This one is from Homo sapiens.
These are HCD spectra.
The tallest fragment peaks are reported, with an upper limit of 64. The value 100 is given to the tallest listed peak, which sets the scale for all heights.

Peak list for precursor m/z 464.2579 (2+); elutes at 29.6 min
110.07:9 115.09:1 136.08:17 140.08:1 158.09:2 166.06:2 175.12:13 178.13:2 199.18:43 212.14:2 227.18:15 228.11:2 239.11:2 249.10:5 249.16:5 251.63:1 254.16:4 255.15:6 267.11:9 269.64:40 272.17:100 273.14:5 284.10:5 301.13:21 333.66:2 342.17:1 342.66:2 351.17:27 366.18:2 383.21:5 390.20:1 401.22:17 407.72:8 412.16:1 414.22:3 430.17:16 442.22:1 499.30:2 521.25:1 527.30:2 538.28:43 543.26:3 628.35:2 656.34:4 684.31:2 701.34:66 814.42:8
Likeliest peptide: LLYHEPR
Match confidence: very strong, 99%
Alternatives: nothing close
Mods: none | Formula: C43H66N12O11 | Intensity explained: 95% | Order not fixed by the main ion series: none
What each peak is: 175.12 y1+ | 272.17 y2+ | 401.22 y3+ | 538.28 y4+ | 269.64 y4++ | 701.34 y5+ | 351.17 y5++ | 814.42 y6+ | 407.72 y6++ | 227.18 b2+ | 527.30 b4+ | 656.34 b5+ | 158.09 y1-NH3+ | 254.16 y2-H2O+ | 255.15 y2-NH3+ | 383.21 y3-H2O+ | 521.25 y4-NH3+ | 684.31 y5-NH3+ | 342.17 y5-H2O++ | 342.66 y5-NH3++ | 199.18 a2+ | 499.30 a4+ | 628.35 a5+ | 239.11 internal HE-CO | 249.10 internal HE-H2O | 267.11 internal HE | 273.14 internal YH-CO | 301.13 internal YH | 412.16 internal YHE-H2O | 414.22 internal LYH | 430.17 internal YHE | 543.26 internal LYHE | 110.07 immonium H | 136.08 immonium Y